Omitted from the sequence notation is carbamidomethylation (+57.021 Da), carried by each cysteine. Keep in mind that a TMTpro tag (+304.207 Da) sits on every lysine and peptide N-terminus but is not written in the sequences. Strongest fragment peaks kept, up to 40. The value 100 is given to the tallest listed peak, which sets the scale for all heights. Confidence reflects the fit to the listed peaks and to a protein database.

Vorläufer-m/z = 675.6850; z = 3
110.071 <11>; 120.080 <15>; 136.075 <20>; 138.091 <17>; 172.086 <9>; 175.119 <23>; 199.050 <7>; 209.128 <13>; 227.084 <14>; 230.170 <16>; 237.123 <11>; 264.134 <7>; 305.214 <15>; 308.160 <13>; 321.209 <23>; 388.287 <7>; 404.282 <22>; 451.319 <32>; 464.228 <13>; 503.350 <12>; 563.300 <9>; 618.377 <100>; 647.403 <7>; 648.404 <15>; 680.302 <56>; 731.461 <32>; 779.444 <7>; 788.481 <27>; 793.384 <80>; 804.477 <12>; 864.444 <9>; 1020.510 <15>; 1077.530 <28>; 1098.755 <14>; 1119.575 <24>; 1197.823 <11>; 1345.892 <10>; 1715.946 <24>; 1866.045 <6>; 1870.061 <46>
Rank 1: IVDVGCGGGILSESMAR - 0.98
Modified residues: only the fixed ones; Formula: C78[13C]7H146N22[15N]2O28S2; Monoisotopic mass: 2024.0355 Da
Peaks accounted for: y7+ = 793.384, y6+ = 680.302, b4+ = 731.461, y11+ = 1077.530, b5+ = 788.481, b9+ = 1119.575, y1+ = 175.119, y10+ = 1020.510, intact tag = 305.214, y4+ = 464.228

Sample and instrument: Enzymatic digestion was performed using trypsin. The data come from Orbitrap Exploris 480. The software merged each recognised isotope cluster into one peak at charge 1.